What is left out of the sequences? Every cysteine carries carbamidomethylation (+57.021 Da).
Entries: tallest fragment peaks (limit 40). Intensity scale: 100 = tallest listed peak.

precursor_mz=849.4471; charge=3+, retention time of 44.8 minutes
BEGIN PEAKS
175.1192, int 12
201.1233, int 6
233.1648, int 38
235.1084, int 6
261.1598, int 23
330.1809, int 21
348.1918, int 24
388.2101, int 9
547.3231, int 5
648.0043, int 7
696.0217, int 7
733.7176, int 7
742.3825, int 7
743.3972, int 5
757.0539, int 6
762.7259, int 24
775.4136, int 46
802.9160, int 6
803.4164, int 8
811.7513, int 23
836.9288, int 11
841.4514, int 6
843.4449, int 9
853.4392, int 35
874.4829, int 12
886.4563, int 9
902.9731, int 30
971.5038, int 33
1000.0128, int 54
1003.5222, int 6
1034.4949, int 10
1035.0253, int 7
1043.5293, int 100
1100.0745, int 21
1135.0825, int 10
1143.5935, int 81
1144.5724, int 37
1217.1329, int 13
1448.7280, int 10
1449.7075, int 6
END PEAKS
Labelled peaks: 175.1192 (y1 +R), 547.3231 (y5), 775.4136 (y7 +PM), 388.2101 (y7++), 874.4829 (y8 +V), 1003.5222 (y9 +E), 1448.7280 (y13), 802.9160 (y14++ +R), 853.4392 (y15++ +T), 902.9731 (y16++ +V), 971.5038 (y17++ +H), 1000.0128 (y18++ +G), 1043.5293 (y19++ +S), 1100.0745 (y20++ +L), 733.7176 (y20+++), 1143.5935 (y21++ +S), 762.7259 (y21+++), 1217.1329 (y22++ +F), 811.7513 (y22+++), 261.1598 (b2 +IF), 348.1918 (b3 +S), 742.3825 (b7), 841.4514 (b8 +V), 836.9288 (b15++), 886.4563 (b16++ +V), 1035.0253 (y19-NH3++), 1135.0825 (y21-NH3++), 330.1809 (b3-H2O), 233.1648 (a2), 843.4449 (precursor-H2O+++), 201.1233 (internal-SL), 235.1084 (internal-FS), 803.4164 (y14++ isotope)
Best candidate: IFSLSGHVTRPGQYEVPMGTTLR
Reliability: firm
Elemental formula: C113H180N32O33S; Mass error: +3.3 ppm; Matched intensity: 90%; Order not fixed by the main ion series: P11-Y14, P17-M18, G19-L22

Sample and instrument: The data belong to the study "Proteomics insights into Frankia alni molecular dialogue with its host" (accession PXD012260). Taxon: Frankia alni ACN14a. Sample details: strain: ACN14a. Digestion was done with trypsin. Note that the instrument was Q Exactive.